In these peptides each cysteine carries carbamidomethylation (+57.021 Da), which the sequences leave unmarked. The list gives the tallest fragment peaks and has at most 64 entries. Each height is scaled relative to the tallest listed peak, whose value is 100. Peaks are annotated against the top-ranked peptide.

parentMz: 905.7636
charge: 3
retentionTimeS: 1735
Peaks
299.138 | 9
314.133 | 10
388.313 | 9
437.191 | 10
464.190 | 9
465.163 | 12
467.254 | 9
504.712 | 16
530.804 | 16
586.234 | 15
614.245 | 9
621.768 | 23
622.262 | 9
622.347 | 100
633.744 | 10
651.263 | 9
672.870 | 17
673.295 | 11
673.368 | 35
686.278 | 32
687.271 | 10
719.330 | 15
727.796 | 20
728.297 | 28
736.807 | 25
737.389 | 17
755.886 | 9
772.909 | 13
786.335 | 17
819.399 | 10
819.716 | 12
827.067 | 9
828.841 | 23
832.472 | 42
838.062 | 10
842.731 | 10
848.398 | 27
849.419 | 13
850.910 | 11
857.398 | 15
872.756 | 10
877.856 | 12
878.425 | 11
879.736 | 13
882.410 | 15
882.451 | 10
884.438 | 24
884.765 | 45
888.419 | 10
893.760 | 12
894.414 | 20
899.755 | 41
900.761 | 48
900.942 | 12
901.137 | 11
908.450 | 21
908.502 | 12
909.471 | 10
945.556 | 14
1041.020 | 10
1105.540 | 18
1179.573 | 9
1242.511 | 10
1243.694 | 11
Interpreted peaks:
m/z 832.472: y7
m/z 945.556: y8 +I
m/z 1243.694: y11 +PSN
m/z 622.347: y11²⁺
m/z 672.870: y12²⁺ +T
m/z 737.389: y13²⁺ +E
m/z 772.909: y14²⁺ +A
m/z 848.398: y22³⁺
m/z 504.712: b9²⁺
m/z 586.234: b10²⁺ +Y
m/z 1242.511: b11 +A
m/z 621.768: b11²⁺
m/z 686.278: b12²⁺ +E
m/z 736.807: b13²⁺ +T
m/z 828.841: b15²⁺ +PS
m/z 727.796: b13-H2O²⁺
m/z 899.755: parent-H2O³⁺
m/z 465.163: int STM[+15.9949]E
m/z 728.297: b13-H2O²⁺ iso1
Hits: {"ATSTM[+15.9949]EFSHYAETPSNISEEVIKK": "90%"}
Precursor mass error: -2.0 ppm | Backbone bonds with an ion: 9 of 23 | Protein: Elongation factor G (fusA, A0ABY0LZK5) | Location: 690-713 | Precursor neutral mass: 2714.269 Da

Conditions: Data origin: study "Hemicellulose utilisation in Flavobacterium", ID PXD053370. This one is from Flavobacterium sp. F52. Experimental condition: strain: DSM2064 (UW101); material: whole cells; medium: minimal A medium with glucose. Digestion: trypsin. Instrument = Orbitrap Fusion.